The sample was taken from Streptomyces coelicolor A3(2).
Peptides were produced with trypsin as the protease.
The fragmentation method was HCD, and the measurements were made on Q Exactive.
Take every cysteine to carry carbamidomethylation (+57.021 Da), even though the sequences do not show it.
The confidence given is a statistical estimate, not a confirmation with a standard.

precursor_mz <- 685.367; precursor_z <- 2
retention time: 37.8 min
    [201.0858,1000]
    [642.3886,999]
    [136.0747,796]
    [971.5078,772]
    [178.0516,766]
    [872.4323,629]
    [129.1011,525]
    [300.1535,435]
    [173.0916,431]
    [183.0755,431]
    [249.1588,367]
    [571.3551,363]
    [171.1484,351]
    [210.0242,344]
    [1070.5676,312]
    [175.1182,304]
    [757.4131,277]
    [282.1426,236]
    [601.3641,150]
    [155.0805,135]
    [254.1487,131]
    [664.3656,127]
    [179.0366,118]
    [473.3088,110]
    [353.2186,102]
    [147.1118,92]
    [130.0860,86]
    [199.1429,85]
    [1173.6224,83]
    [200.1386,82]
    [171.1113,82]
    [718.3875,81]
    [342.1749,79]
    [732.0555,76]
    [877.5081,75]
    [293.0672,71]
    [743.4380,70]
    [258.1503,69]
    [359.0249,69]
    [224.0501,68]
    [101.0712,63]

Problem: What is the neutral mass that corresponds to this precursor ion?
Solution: The expression (m/z − 1.00728) × 2 evaluates to 1368.719 Da.

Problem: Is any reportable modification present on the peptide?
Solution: The answer is no.

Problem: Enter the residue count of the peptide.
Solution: Its length is 13 residues.

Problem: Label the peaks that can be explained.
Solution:
175.1182,y1
571.3551,y5
642.3886,y6
757.4131,y7
872.4323,y8
971.5078,y9
1070.5676,y10
201.0858,b2
300.1535,b3
183.0755,b2-H2O
282.1426,b3-H2O
173.0916,a2
171.1113,int(AV)
171.1484,int(VV-CO)
199.1429,int(VV)

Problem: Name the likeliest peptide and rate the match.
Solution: EAVVVDDAPTVVR, 99%

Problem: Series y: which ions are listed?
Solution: y1, y5, y6, y7, y8, y9 and y10.

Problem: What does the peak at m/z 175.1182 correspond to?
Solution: The signal at m/z 175.1182 corresponds to y1, namely the last residue (R), charge 1+.